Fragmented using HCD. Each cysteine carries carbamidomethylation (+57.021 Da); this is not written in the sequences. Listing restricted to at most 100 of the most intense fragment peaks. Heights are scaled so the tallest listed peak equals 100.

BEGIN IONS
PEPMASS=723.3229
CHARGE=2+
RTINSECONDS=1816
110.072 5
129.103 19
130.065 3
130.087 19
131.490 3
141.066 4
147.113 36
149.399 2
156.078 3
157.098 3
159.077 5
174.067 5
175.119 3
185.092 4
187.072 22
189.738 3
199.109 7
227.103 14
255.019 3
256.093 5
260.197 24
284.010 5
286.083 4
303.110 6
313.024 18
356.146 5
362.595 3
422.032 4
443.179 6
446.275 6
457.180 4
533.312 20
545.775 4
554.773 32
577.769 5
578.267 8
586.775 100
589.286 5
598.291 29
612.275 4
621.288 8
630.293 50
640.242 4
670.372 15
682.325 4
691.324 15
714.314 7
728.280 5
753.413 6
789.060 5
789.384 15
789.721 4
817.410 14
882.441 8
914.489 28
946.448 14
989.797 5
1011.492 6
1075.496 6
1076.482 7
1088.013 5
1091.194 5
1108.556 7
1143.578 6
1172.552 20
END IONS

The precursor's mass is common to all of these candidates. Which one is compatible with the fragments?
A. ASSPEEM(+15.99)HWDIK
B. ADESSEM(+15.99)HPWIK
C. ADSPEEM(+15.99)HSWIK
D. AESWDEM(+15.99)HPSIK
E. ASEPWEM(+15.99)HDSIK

C

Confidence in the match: 0.99
Peak assignments: 110.072 (immonium H) | 129.103 (y1-18) | 130.087 (y1-17) | 147.113 (y1) | 157.098 (int SP-28) | 159.077 (a2) | 185.092 (int SP) | 187.072 (b2) | 199.109 (int PE-28) | 227.103 (int PE) | 256.093 (b3-18) | 260.197 (y2) | 356.146 (int PEE) | 443.179 (int SPEE) | 446.275 (y3) | 457.180 (b8(2+)) | 533.312 (y4) | 554.773 (y9-64(2+)) | 577.769 (y9-18(2+)) | 578.267 (y9-17(2+)) | 586.775 (y9(2+)) | 598.291 (y10-64(2+)) | 621.288 (y10-18(2+)) | 630.293 (y10(2+)) | 640.242 (int PEEM(+15.99)H) | 670.372 (y5) | 691.324 (precursor-64(2+)) | 714.314 (precursor-18(2+)) | 753.413 (y6-64) | 817.410 (y6) | 946.448 (y7) | 1011.492 (y8-64) | 1075.496 (y8) | 1172.552 (y9)